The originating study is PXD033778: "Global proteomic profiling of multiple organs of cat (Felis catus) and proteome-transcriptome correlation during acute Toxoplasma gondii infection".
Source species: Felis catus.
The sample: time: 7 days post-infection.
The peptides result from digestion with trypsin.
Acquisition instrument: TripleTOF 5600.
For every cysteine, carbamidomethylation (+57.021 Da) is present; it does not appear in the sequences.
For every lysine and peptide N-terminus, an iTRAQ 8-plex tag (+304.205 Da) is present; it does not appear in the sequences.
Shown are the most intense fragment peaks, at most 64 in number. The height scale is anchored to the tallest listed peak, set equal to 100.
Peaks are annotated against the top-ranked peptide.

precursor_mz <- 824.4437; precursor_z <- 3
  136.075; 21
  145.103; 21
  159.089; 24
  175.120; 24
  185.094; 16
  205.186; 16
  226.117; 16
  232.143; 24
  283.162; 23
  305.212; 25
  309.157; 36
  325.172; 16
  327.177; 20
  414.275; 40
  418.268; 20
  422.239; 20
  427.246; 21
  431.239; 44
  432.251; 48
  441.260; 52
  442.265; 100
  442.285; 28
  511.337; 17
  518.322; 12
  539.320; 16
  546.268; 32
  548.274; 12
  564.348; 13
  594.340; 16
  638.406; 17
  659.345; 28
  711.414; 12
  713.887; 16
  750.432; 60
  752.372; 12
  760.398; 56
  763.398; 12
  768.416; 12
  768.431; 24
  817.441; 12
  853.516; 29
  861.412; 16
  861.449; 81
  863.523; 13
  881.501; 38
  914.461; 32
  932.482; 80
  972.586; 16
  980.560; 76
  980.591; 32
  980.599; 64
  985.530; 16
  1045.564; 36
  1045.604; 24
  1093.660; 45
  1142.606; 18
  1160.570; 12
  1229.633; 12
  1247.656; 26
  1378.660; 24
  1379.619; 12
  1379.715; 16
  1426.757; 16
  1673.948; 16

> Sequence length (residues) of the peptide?
20 residues long.

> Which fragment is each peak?
175.120 = y1 +R; 232.143 = y2 +G; 431.239 = y4 +AQ; 546.268 = y5 +D; 659.345 = y6 +L; 760.398 = y7 +T; 861.449 = y8 +T; 932.482 = y9 +A; 1045.564 = y10 +L; 1160.570 = y11 +D; 1378.660 = y13 +MS; 442.265 = b1 +H; 539.320 = b2 +P; 768.431 = b4 +QT; 881.501 = b5 +I; 441.260 = b5^2+; 980.591 = b6 +V; 1093.660 = b7 +L; 1426.757 = b10 +MSD; 713.887 = b10^2+; 914.461 = y9-H2O; 1229.633 = y12-H2O; 750.432 = b4-H2O; 432.251 = b5-H2O^2+; 414.275 = a1; 511.337 = a2; 853.516 = a5; 226.117 = int PQ; 305.212 = intact tag

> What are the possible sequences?
HPQTIVLMSDLATTLDAQGR
Estimated confidence: 99%
Not ruled out: none

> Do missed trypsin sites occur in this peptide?
Zero missed sites.

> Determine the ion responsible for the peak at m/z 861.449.
The ion y8 gives the peak at m/z 861.449; it corresponds to the last 8 residues (TTLDAQGR), charge 1+.

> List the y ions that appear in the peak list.
y1, y2, y4, y5, y6, y7, y8, y9, y10, y11 and y13.